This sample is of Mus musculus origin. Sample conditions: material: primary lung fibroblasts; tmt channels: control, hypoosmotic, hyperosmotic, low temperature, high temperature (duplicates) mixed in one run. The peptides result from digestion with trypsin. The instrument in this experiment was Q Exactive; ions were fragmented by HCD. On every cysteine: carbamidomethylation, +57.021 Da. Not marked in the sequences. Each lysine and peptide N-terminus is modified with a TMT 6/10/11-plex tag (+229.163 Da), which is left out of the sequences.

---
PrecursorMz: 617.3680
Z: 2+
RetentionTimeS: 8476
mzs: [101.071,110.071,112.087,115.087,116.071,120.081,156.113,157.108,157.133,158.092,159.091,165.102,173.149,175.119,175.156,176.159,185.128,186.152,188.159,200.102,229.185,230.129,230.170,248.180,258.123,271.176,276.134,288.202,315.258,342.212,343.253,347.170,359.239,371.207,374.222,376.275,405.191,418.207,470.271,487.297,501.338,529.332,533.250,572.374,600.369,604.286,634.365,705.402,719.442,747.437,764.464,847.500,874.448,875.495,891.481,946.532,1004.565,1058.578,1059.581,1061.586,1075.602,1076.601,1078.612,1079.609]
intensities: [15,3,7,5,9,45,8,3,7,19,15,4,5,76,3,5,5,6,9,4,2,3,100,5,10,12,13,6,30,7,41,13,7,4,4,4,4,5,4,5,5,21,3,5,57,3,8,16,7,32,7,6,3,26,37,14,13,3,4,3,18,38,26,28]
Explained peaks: y1+ 175.119, y2+ 288.202, y3+ 359.239, y4+ 487.297, y5+ 634.365, y6+ 705.402, y7+ 891.481, b1+ 343.253, b2+ 529.332, b3+ 600.369, b4+ 747.437, b5+ 875.495, b6+ 946.532, y1-H2O+ 157.108, y1-NH3+ 158.092, y2-NH3+ 271.176, y3-NH3+ 342.212, y4-NH3+ 470.271, y7-NH3+ 874.448, a1+ 315.258, a2+ 501.338, a3+ 572.374, a4+ 719.442, a5+ 847.500, AL-CO internal 157.133, AL internal 185.128, QA internal 200.102, WA-CO internal 230.129, WA internal 258.123, FQ internal 276.134, AFQ internal 347.170, WAF internal 405.191, AFQA internal 418.207, WAFQ internal 533.250, Q immonium 101.071, R-NH3 immonium 112.087, F immonium 120.081, W immonium 159.091, cleaved tag 230.170
Match: LWAFQALR
Conf.: secure, 99%
Also possible: nothing close
PTMs: only the fixed ones
Elemental formula: C57[13C]4H93N14[15N]O12
Monoisotopic mass: 1232.7233 Da
Error: -1.5 ppm
Protein: GDH/6PGL endoplasmic bifunctional protein (H6pd, Q8CFX1)
Position in protein: 291-298
Species: Mus musculus
Measured neutral mass: 1232.721 Da